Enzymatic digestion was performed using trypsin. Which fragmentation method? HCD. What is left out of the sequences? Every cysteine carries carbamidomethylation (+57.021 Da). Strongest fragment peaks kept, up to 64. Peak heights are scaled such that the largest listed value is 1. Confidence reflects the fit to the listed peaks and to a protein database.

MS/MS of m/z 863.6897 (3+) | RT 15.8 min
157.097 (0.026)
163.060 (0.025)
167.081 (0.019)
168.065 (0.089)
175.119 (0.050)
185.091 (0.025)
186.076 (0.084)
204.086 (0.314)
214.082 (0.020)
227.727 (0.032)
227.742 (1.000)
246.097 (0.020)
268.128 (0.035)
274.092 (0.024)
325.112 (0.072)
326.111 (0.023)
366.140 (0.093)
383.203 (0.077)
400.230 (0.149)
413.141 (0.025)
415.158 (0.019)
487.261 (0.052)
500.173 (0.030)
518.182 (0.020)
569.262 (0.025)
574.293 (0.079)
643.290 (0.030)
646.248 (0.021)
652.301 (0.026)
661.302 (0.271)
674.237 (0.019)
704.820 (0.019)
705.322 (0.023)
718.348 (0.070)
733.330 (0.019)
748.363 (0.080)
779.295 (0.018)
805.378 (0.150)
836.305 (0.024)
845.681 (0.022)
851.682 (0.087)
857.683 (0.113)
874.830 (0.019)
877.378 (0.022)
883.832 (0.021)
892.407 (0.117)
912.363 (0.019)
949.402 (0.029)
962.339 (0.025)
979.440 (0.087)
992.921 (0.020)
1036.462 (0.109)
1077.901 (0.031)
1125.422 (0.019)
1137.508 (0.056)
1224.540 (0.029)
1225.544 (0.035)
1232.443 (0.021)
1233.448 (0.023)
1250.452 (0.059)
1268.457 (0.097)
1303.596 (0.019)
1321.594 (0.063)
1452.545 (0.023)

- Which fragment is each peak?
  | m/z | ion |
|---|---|
| 175.119 | y1 +R |
| 400.230 | y4 +PGA |
| 487.261 | y5 +S |
| 574.293 | y6 +S |
| 748.363 | y8 +SS |
| 805.378 | y9 +G |
| 892.407 | y10 +S |
| 979.440 | y11 +S |
| 1036.462 | y12 +G |
| 1137.508 | y13 +T |
| 569.262 | y13++ |
| 1224.540 | y14 +S |
| 1321.594 | y15 +P |
| 661.302 | y15++ |
| 704.820 | y16++ +S |
| 733.330 | y17++ +G |
| 877.378 | y21++ |
| 949.402 | y23++ +GS |
| 992.921 | y24++ +S |
| 518.182 | b7 |
| 836.305 | b11 |
| 1268.457 | b17 |
| 1452.545 | b19 +PS |
| 383.203 | y4-NH3 |
| 1303.596 | y15-H2O |
| 652.301 | y15-H2O++ |
| 326.111 | b5-H2O |
| 413.141 | b6-H2O |
| 500.173 | b7-H2O |
| 674.237 | b9-H2O |
| 962.339 | b13-H2O |
| 1250.452 | b17-H2O |
| 857.683 | p-H2O+++ |
| 157.097 | int. SP-CO |
| 167.081 | int. SP-H2O |
| 185.091 | int. SP |
| 705.322 | y16++ isotope |
| 1225.544 | y14 isotope |

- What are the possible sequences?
  1. GGGGN(+0.98)SSSSGSGSGSGSPSTGSSGSSSSPGAR: probable